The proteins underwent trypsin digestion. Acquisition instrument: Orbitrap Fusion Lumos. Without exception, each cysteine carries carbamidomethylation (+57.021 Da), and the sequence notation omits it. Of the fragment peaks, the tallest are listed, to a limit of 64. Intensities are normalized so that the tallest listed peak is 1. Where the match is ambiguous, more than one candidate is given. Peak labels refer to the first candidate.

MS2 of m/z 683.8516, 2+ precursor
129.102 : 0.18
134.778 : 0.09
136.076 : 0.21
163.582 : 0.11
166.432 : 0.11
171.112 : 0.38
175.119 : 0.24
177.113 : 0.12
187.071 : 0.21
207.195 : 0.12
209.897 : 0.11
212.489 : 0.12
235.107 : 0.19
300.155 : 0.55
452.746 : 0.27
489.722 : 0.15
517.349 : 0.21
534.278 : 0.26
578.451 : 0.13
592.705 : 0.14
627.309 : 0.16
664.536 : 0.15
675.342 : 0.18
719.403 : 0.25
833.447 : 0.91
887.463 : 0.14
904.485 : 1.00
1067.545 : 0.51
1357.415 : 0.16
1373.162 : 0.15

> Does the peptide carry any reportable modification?
No, there is none to report.

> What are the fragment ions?
175.119	y1
517.349	y4
719.403	y6
833.447	y7
904.485	y8
452.746	y8++
1067.545	y9
534.278	y9++
627.309	y11++
171.112	b2
300.155	b3
887.463	y8-NH3
675.342	prec-NH3++
187.071	int(GE)
235.107	int(YA)
136.076	immonium Y

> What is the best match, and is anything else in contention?
LGEYANSDTIKR
Conf.: 0.99

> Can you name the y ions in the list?
y1, y4, y6, y7, y8, y9 and y11.